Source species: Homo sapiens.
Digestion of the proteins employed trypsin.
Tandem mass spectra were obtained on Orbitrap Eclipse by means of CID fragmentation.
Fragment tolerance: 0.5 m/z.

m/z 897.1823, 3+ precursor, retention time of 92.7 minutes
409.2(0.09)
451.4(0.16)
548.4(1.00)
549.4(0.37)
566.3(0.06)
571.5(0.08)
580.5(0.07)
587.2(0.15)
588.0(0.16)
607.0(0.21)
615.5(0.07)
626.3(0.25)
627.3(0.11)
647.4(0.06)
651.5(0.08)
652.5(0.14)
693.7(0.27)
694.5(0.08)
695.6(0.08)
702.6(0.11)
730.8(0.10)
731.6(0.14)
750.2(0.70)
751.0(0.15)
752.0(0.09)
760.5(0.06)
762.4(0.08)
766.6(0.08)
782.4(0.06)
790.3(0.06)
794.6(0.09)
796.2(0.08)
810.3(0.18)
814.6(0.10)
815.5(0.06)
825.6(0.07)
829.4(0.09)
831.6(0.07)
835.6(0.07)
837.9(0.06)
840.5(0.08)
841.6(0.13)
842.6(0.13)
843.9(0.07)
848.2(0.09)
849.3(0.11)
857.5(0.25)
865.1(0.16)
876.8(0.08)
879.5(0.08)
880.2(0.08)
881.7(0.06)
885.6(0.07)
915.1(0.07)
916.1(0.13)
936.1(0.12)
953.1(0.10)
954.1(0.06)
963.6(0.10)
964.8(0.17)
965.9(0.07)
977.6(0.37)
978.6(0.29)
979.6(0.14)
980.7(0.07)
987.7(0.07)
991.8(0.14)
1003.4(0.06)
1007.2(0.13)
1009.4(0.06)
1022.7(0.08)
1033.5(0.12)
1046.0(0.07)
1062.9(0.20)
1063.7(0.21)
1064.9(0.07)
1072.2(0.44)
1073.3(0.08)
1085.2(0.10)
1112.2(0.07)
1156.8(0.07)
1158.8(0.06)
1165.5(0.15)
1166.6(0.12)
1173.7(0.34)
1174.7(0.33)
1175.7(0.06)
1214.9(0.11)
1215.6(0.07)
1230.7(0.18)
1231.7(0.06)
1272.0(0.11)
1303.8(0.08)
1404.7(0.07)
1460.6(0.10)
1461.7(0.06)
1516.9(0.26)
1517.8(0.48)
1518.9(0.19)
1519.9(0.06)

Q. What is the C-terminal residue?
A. K, lysine.

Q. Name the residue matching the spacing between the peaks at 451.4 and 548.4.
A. Observed difference: 97.0. Matching residue: proline (P). Residue mass: 97.1.

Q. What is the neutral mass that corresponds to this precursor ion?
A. The m/z less the proton mass (1.00728), all multiplied by 3, is 2688.525 Da.

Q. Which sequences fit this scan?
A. [TMTpro]-ILDPAYPDITLPLNSDVPK[TMTpro] (prob. 99%)

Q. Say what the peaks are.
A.
mz,ion
548.4,y2
549.4,y2 M+1
977.6,b6
1173.7,y8
978.6,b6 M+1
1516.9,b11
964.8,b15^2
451.4,y1
702.6,b10^2
814.6,b5
963.6,y6
848.2,y13-H2O^2
762.4,y4
831.6,y5-H2O
1156.8,y8-NH3
647.4,y3
815.5,b5 M+1

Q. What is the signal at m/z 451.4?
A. That peak, m/z 451.4, is y1: the last residue (K), charge 1+.

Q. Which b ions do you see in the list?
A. b5, b6, b10, b11 and b15.

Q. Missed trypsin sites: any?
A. No.